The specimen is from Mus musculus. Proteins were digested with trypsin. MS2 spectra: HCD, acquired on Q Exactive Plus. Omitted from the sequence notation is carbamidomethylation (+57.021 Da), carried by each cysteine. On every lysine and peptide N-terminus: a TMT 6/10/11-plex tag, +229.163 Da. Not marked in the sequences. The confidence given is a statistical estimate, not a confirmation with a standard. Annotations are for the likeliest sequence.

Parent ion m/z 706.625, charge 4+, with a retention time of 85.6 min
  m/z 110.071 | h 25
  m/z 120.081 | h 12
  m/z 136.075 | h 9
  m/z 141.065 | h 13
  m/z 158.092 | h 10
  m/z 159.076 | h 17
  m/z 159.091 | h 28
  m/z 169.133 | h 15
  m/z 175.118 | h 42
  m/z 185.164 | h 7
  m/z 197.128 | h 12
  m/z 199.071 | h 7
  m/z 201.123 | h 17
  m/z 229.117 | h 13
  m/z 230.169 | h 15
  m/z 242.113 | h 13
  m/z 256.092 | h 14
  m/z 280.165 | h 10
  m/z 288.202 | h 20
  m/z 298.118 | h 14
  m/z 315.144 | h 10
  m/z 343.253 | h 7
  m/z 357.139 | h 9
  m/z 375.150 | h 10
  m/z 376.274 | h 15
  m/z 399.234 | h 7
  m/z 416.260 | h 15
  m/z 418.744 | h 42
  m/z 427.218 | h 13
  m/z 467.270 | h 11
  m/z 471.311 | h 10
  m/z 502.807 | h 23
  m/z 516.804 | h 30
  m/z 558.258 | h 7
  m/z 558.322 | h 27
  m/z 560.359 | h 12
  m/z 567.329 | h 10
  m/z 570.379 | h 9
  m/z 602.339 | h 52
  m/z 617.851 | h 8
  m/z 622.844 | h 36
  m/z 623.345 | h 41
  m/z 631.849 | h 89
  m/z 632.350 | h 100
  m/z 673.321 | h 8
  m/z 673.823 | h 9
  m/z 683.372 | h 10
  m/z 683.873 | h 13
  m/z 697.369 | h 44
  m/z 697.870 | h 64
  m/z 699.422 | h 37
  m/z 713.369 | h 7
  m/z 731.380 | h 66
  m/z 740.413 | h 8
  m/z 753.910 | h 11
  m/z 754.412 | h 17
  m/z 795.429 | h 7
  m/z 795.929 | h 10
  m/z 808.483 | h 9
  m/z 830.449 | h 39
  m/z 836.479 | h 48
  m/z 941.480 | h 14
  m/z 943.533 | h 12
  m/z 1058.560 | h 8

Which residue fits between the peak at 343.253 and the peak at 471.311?
The spacing comes out at 128.058. That corresponds to glutamine (Q), residue mass 128.059.

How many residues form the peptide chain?
22 residues.

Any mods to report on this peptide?
No modifications to list.

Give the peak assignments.
y1 (175.118); y2 (288.202); y3 (416.260); y4 (602.339); y5 (731.380); y6 (830.449); y7 (943.533); y8 (1058.560); b1 (343.253); b2 (471.311); b3 (570.379); b4 (699.422); b5 (836.479); b5++ (418.744); b6++ (467.270); b7++ (516.804); b8++ (567.329); b9++ (631.849); b10++ (697.369); b11++ (753.910); y1-NH3 (158.092); y3-NH3 (399.234); y5-H2O (713.369); b8-H2O++ (558.322); b9-H2O++ (622.844); b12-H2O++ (795.429); a5 (808.483); int TG-H2O (141.065); int TG (159.076); int PV-CO (169.133); int PV (197.128); int VT (201.123); int VE (229.117); int WQ (315.144); int TGTD (375.150); int PVTE (427.218); int PVTEM (558.258); imm(H) (110.071); imm(W) (159.091); tag ion (230.169); b9-H2O++ iso1 (623.345); b9++ iso1 (632.350); b10++ iso1 (697.870); b11++ iso1 (754.412); b12-H2O++ iso1 (795.929)

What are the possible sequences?
LQVEHPVTEMITGTDLVEWQLR (prob. 99%)

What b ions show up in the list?
b1, b2, b3, b4, b5, b6, b7, b8, b9, b10 and b11.

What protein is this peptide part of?
Methylcrotonoyl-CoA carboxylase subunit alpha, mitochondrial (Mccc1, Q99MR8), residues 336 to 357.

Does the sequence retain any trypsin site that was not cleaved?
Missed cleavages: none.